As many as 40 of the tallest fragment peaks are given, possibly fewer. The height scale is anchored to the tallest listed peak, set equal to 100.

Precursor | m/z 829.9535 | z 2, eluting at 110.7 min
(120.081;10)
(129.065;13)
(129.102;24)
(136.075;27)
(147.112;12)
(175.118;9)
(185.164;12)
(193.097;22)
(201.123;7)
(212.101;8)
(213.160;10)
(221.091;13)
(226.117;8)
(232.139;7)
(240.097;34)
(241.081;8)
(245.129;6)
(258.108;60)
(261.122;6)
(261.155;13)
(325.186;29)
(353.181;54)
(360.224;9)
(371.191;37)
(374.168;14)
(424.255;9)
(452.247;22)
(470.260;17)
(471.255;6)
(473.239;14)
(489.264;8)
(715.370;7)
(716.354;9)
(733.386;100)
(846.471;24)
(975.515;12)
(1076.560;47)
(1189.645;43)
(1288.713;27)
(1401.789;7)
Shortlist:
  EQIVITEIPFEVNK: near certain
Calculated monoisotopic mass: 1657.8927 Da
Intensity explained: 80%
Backbone bonds with an ion: 11 of 13
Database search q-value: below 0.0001
Protein: DNA topoisomerase 4 subunit A (parC, A0ABN3ZB44)
Position in protein: 255-268
Neutral mass: 1657.892 Da
Ions assigned: 120.081 imm. F | 129.102 y1-H2O | 147.112 y1 | 185.164 int IV-CO | 213.160 int IV | 240.097 b2-H2O | 241.081 b2-NH3 | 245.129 int PF | 258.108 b2 | 261.155 y2 | 353.181 b3-H2O | 360.224 y3 | 371.191 b3 | 374.168 int PFE | 452.247 b4-H2O | 470.260 b4 | 471.255 y4-H2O | 473.239 int PFEV | 489.264 y4 | 715.370 y6-H2O | 716.354 y6-NH3 | 733.386 y6 | 846.471 y7 | 975.515 y8 | 1076.560 y9 | 1189.645 y10 | 1288.713 y11 | 1401.789 y12

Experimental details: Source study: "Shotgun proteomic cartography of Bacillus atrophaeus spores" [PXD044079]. In terms of species, the sample is from Bacillus atrophaeus ATCC 9372. Conditions of this sample: strain: ATCC 9372; material: spores; extract: SDS-PAGE single band, trypsin digest. Proteins were digested with trypsin. Instrument: Q Exactive HF.